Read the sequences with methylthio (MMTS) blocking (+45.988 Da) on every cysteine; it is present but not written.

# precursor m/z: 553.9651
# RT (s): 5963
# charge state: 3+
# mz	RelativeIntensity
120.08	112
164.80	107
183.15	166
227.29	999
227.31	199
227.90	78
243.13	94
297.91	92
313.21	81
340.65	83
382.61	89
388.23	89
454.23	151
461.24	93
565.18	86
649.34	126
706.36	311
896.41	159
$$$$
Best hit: LNGELLSNLGNFVNR
Confidence: 60%
Other possibilities: something unlisted (40%)
Labelled peaks: F immonium = 120.08 | y3 = 388.23 | y5 = 649.34 | y6 = 706.36

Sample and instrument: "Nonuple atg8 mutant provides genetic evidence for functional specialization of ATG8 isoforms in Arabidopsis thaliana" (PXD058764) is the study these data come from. Taxon: Arabidopsis thaliana. The sample: strain: Col-0; material: seedlings, 7-day-old; extract: streptavidin pull-down of biotinylated proteins, on-bead trypsin digest. Digestion was done with trypsin. These are HCD spectra acquired on Orbitrap Exploris 480.